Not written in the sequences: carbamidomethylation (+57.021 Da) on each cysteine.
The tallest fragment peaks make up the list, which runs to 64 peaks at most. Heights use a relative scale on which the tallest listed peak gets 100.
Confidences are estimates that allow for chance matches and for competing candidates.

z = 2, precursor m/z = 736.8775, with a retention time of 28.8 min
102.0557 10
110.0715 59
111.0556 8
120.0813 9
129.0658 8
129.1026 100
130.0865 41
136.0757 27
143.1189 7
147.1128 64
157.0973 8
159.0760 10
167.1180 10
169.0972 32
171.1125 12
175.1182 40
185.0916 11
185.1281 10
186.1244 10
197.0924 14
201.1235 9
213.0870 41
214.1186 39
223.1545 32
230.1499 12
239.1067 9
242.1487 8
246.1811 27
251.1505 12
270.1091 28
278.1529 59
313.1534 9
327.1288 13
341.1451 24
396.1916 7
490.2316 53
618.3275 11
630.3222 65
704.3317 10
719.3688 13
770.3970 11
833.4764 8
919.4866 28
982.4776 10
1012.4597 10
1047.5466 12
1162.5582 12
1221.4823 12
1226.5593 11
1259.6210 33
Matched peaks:
147.1128  y1
278.1529  y2
490.2316  y4
618.3275  y5
719.3688  y6
919.4866  y8
1047.5466  y10
1162.5582  y11
1259.6210  y12
630.3222  y12²⁺
214.1186  b2
129.1026  y1-H2O
130.0865  y1-NH3
197.0924  b2-NH3
186.1244  a2
129.0658  int GA
159.0760  int AS
185.0916  int PD-CO
201.1235  int SL
213.0870  int PD
230.1499  int TK
270.1091  int PDG
327.1288  int NPD
341.1451  int PDGA
Match: VNPDGASLTKPDMK
Confidence in the match: 99%
Lower-ranked matches: n/a
Calculated monoisotopic mass: 1471.7341 Da
Mass error: +4.3 ppm
Share of listed intensity explained: 64%
Protein's organism: Phaeocystis antarctica
Observed mass: 1471.740 Da

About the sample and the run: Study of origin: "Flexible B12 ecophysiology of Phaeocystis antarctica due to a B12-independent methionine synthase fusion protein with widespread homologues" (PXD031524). Taxonomy: Phaeocystis antarctica. The protein sample was treated with trypsin for digestion. The instrument was Q Exactive.